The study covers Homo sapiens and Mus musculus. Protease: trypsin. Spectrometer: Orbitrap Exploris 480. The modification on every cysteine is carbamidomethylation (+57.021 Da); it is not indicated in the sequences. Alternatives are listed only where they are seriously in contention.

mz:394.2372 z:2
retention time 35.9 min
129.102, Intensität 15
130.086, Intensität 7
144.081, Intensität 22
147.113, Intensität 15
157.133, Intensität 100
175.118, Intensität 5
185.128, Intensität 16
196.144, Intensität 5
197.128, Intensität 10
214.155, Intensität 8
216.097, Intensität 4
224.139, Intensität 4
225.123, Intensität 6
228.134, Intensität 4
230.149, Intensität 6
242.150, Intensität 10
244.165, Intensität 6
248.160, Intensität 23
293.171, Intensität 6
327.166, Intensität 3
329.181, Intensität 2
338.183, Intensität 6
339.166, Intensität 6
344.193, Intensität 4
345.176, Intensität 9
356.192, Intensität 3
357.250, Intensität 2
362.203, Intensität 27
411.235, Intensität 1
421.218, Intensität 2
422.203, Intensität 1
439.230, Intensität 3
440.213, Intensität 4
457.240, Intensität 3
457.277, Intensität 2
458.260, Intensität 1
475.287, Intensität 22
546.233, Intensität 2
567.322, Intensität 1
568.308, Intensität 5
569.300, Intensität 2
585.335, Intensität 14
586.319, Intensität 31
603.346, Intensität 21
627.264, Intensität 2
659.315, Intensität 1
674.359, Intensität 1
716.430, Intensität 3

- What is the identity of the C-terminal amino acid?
  Lysine, K.

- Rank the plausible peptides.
  ALQINTK (prob. 99%)

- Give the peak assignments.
  147.113 y1, 248.160 y2, 362.203 y3, 475.287 y4, 603.346 y5, 716.430 y6, 185.128 b2, 129.102 y1-H2O, 130.086 y1-NH3, 230.149 y2-H2O, 344.193 y3-H2O, 345.176 y3-NH3, 457.277 y4-H2O, 458.260 y4-NH3, 585.335 y5-H2O, 586.319 y5-NH3, 293.171 y5-H2O^2+, 157.133 a2, 214.155 internal-LQ-CO, 216.097 internal-NT, 228.134 internal-IN, 242.150 internal-LQ, 329.181 internal-INT, 356.192 internal-QIN, 457.240 internal-QINT

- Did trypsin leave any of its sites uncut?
  No, none.

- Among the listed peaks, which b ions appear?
  b2.